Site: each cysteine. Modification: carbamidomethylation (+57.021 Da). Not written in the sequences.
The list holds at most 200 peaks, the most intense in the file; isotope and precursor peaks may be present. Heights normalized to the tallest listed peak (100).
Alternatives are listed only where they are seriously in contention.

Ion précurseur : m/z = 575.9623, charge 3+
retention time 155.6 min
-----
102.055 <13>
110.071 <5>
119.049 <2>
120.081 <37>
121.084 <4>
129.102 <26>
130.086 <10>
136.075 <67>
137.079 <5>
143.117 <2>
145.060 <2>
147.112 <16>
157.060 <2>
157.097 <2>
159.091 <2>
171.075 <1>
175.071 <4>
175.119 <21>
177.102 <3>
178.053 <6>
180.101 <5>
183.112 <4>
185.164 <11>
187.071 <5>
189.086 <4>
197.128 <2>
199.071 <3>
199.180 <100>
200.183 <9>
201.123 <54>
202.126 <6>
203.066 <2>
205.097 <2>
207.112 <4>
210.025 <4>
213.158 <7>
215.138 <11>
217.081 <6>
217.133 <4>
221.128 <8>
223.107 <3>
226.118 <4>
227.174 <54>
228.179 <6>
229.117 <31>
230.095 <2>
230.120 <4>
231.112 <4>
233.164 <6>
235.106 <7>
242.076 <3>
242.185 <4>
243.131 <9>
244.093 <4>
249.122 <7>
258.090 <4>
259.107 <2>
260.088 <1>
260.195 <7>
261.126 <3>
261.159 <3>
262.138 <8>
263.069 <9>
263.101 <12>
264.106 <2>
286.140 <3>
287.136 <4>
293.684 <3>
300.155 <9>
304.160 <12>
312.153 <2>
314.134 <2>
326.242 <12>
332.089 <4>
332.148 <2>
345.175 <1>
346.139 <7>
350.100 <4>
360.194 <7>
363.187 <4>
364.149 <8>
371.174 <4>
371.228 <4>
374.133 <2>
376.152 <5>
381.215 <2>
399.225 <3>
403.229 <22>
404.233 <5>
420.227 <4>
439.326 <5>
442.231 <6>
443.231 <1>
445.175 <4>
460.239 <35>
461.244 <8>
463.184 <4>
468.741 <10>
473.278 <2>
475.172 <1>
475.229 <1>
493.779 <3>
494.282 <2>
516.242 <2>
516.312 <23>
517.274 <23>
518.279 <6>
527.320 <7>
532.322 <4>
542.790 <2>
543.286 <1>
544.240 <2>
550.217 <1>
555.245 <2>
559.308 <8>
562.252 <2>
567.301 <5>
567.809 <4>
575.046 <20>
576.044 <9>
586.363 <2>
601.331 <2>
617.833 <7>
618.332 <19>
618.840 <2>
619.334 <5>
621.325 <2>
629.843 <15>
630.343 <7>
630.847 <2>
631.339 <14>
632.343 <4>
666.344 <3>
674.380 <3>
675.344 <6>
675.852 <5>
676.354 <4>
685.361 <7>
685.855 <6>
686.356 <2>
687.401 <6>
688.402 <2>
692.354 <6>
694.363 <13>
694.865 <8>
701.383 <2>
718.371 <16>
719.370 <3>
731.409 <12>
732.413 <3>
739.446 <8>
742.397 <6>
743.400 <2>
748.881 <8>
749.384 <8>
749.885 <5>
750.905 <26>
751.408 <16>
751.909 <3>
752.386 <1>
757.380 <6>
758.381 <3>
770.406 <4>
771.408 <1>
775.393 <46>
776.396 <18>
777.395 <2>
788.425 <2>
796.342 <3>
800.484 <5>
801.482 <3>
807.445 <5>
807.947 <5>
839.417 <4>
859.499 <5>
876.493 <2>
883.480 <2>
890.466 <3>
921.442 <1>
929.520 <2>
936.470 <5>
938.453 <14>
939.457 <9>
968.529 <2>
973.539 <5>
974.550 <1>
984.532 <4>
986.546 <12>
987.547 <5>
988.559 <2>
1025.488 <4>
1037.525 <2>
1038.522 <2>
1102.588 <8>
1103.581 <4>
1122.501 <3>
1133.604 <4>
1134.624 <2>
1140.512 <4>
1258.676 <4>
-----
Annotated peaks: 175.12 y1 +R, 304.16 y2 +E, 403.23 y3 +V, 516.31 y4 +L, 631.34 y5 +D, 718.37 y6 +S, 775.39 y7 +G, 938.45 y8 +Y, 1025.49 y9 +S, 1140.51 y10 +D, 227.17 b2 +II, 326.24 b3 +V, 439.33 b4 +I, 586.36 b5 +M[Oxidation], 701.38 b6 +D, 788.43 b7 +S, 287.14 y2-NH3, 757.38 y7-H2O, 1122.50 y10-H2O, 562.25 y10-NH3 2+, 770.41 b7-H2O, 199.18 a2, 242.08 internal-GSD-H2O, 260.09 internal-GSD, 332.09 internal-M[Oxidation]DS-H2O, 350.10 internal-M[Oxidation]DS, 360.19 internal-VIM[Oxidation], 376.15 internal-IM[Oxidation]D, 463.18 internal-IM[Oxidation]DS, 473.28 internal-IVIM[Oxidation], 102.06 Imm-E, 136.08 Imm-Y, 137.08 Imm-Y isotope, 200.18 a2 isotope, 228.18 b2 isotope, 404.23 y3 isotope, 632.34 y5 isotope, 719.37 y6 isotope, 758.38 y7-H2O isotope, 771.41 b7-H2O isotope, 776.40 y7 isotope, 777.40 y7 2nd isotope, 939.46 y8 isotope
Peptide: IIVIM[Oxidation]DSYGSDLVER
Estimated probability: 99%
PTMs: oxidation on M5
Chemical formula: C75H124N18O26S
Matched intensity: 37%
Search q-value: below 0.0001
From protein: Long-chain-fatty-acid--CoA ligase 1 (Acsl1, P41216)
Organism: Mus musculus
Measured neutral mass: 1724.865 Da
Stretches of unproven order: none
Likely co-fragmented peptide: LLLEGVENKLTPCLK [z=3] - 147.11 y1, 260.20 y2, 420.23 y3, 731.41 y6, 859.50 y7, 1102.59 y9, 1258.68 y11

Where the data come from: Organisms in this study: Homo sapiens and Mus musculus. Peptides were generated by digestion with trypsin. The mass spectrometer used for acquisition was Q Exactive.